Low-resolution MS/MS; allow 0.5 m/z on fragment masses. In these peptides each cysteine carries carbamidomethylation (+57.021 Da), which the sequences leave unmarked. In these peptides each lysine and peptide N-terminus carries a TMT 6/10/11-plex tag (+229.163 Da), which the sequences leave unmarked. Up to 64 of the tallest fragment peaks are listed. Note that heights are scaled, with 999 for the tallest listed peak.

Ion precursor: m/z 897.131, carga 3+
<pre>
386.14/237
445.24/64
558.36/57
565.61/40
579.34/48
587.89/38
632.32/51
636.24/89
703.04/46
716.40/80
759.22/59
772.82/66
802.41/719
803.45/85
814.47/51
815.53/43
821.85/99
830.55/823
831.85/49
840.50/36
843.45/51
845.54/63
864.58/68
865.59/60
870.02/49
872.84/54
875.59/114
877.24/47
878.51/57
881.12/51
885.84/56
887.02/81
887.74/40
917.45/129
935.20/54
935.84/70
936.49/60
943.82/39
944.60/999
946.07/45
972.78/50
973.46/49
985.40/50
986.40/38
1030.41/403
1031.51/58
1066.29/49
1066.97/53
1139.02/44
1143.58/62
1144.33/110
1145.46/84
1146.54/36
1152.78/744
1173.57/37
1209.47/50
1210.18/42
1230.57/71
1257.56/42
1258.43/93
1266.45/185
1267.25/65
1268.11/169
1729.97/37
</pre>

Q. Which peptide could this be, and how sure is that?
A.
1. NTLGKGQNCLDIDGIMDNPR: 98%

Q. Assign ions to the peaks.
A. 386.14 is y3, 445.24 is b2, 558.36 is b3, 579.34 is b7++, 632.32 is y5, 636.24 is b8++, 716.40 is b9++, 772.82 is b10++, 802.41 is y7, 803.45 is y7 isotope, 830.55 is b11++, 887.02 is b12++, 917.45 is y8, 944.60 is b13++, 1030.41 is y9, 1031.51 is y9 isotope, 1066.97 is y17++, 1143.58 is b17-H2O++, 1144.33 is b17-NH3++, 1152.78 is b17++, 1173.57 is y19++, 1209.47 is b18++, 1258.43 is y11 or b19++

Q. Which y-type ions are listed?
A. y3, y5, y7, y8, y9, y17 and y19.

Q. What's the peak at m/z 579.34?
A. The ion observed at m/z 579.34 is b7++. It represents the first 7 residues (NTLGKGQ), charge 2+.

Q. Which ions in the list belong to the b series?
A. b2, b3, b7, b8, b9, b10, b11, b12, b13, b17 and b18.